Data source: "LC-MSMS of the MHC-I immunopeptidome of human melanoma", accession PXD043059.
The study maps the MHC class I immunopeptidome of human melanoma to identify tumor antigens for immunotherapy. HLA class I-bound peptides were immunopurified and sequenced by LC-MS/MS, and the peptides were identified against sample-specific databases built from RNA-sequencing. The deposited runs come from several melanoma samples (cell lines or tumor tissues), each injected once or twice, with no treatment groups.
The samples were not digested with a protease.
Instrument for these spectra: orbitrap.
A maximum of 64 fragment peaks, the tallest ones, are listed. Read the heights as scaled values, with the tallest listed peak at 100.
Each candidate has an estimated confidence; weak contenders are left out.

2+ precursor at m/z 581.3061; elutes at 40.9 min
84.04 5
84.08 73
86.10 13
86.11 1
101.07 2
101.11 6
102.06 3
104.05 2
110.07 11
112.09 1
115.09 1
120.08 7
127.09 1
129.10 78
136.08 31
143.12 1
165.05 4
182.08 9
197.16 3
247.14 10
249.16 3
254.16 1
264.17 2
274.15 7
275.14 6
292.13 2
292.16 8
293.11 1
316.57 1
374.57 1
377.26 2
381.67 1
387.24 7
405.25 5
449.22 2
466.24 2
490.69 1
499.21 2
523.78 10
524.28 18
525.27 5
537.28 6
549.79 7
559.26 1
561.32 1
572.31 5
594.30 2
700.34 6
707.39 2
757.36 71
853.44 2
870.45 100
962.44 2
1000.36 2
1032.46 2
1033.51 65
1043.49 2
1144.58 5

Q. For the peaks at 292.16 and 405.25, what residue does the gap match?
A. The spacing of 113.09 matches leucine or isoleucine (L/I), whose residue mass is 113.08.

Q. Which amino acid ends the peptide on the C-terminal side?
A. Y (tyrosine).

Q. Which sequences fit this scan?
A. KYIGYARQY (99%)

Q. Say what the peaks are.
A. y1 (182.08); y3 (466.24); y4 (537.28); y5 (700.34); y6 (757.36); y7 (870.45); y8 (1033.51); b2 (292.16); b3 (405.25); y2-H2O (292.13); y2-NH3 (293.11); y3-NH3 (449.22); b2-H2O (274.15); b2-NH3 (275.14); b3-H2O (387.24); a1 (101.11); a2 (264.17); a3 (377.26); precursor-H2O++ (572.31); Q-NH3 immonium (84.04); K-NH3 immonium (84.08); L/I immonium (86.10); Q immonium (101.07); R-NH3 immonium (112.09); Y immonium (136.08)

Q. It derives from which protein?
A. DNA helicase MCM8 (MCM8, Q9UJA3), residues 668 to 676.

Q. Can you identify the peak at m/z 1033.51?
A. m/z 1033.51 is identified as y8, representing the last 8 residues (YIGYARQY), charge 1+.

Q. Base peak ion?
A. mz=870.45; ion=y7; description=the last 7 residues (IGYARQY), charge 1+